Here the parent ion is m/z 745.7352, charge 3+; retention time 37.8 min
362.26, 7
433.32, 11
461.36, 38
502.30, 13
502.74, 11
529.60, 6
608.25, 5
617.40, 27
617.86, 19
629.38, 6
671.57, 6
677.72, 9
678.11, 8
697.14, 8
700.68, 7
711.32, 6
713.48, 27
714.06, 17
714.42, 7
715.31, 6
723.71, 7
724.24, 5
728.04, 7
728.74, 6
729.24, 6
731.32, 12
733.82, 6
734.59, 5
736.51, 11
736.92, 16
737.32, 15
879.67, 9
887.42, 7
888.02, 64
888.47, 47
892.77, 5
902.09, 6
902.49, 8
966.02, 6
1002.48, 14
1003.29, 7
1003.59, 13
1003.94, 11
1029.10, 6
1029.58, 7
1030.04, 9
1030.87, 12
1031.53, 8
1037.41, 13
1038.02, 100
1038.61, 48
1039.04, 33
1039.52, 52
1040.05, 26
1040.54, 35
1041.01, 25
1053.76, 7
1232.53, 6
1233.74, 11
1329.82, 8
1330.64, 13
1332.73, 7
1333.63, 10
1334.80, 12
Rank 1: [+304.2071]-GVPAGNSDTEGGQPGRK[+304.2071]
Match confidence: 0.90
PTMs: a TMTpro tag on the N-terminus and a TMTpro tag on K17; Formula: C81[13C]14H157N25[15N]4O32; Calculated mass: 2234.1901 Da; Matched intensity: 17%; Neutral mass: 2234.184 Da; Residues the ladder does not order: P3-A4, G5-S7, T9-E10, G11-K17
Ion assignments:
  1233.74 y9
  888.02 y15++
  362.26 b1
  461.36 b2
  629.38 b4
  887.42 b7
  1002.48 b8
  1232.53 b10
  433.32 a2 or y1-H2O
  1003.29 b8 13C

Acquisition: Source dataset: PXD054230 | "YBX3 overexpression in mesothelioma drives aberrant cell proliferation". Species of origin: Homo sapiens. OOPS (AGPC phase partition) interfaces and inputs solubilised in RapiGest, reduced, alkylated, trypsin digested, TMTpro labelled, high-pH reverse-phase fractionated; nano-LC C18 on Orbitrap Eclipse, DDA with TMT MS2/MS3. The protease used was trypsin. The experiment used CID for fragmentation. Fragment masses are of low resolution, good to about 0.5 m/z.